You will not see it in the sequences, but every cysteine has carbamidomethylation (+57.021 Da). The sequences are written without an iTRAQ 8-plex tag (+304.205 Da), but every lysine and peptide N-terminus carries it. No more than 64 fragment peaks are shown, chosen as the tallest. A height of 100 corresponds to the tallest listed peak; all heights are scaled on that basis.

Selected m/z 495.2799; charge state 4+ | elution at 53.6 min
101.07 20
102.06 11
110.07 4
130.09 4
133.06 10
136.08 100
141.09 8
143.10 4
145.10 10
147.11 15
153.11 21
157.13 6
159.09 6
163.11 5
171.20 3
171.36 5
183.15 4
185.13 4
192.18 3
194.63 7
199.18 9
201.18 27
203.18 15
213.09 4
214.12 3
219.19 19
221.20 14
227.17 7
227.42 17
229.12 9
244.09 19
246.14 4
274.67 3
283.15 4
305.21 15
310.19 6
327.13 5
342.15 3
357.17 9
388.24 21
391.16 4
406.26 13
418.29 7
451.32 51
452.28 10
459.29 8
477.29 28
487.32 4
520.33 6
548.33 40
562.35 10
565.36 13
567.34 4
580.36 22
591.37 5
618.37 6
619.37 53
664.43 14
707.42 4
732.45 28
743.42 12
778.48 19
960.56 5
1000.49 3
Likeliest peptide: TAAALLDQFYEK, confident
PTMs: only the fixed ones | Formula: C77[13C]14H144N20[15N]2O26 | Calculated mass: 1977.1033 Da | Matched intensity: 58% | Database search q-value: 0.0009 | Source protein: Sushi repeat containing protein X-linked (SRPX, A0A452FBD6) | Residues whose order the peaks leave open: L6-D7, Q8-F9
Explained peaks:
101.07 20 imm Q
102.06 11 imm E
110.07 4 ?
130.09 4 ?
133.06 10 ?
136.08 100 imm Y
141.09 8 ?
143.10 4 ?
145.10 10 ?
147.11 15 ?
153.11 21 ?
157.13 6 int(AL-CO)
159.09 6 ?
163.11 5 ?
171.20 3 ?
171.36 5 ?
183.15 4 ?
185.13 4 int(AL)
192.18 3 ?
194.63 7 ?
199.18 9 int(LL-CO)
201.18 27 ?
203.18 15 ?
213.09 4 ?
214.12 3 ?
219.19 19 ?
221.20 14 ?
227.17 7 int(LL)
227.42 17 ?
229.12 9 ?
244.09 19 int(DQ)
246.14 4 ?
274.67 3 ?
283.15 4 ?
305.21 15 whole tag
310.19 6 ?
327.13 5 ?
342.15 3 ?
357.17 9 int(LDQ)
388.24 21 ?
391.16 4 ?
406.26 13 b1
418.29 7 ?
451.32 51 y1
452.28 10 ?
459.29 8 b2-H2O
477.29 28 b2
487.32 4 ?
520.33 6 a3
548.33 40 b3
562.35 10 y2-H2O
565.36 13 ?
567.34 4 ?
580.36 22 y2
591.37 5 a4
618.37 6 ?
619.37 53 b4
664.43 14 ?
707.42 4 ?
732.45 28 b5
743.42 12 y3
778.48 19 ?
960.56 5 b7
1000.49 3 ?

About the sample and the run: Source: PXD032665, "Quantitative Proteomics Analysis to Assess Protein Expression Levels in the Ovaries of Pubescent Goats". The sample was prepared from Capra hircus. Sample conditions: strain: Anhui white goat; material: ovary; itraq mix: prepubertal and pubertal ovaries. Proteins were subjected to digestion with trypsin. The experiment used Q Exactive HF as its mass spectrometer.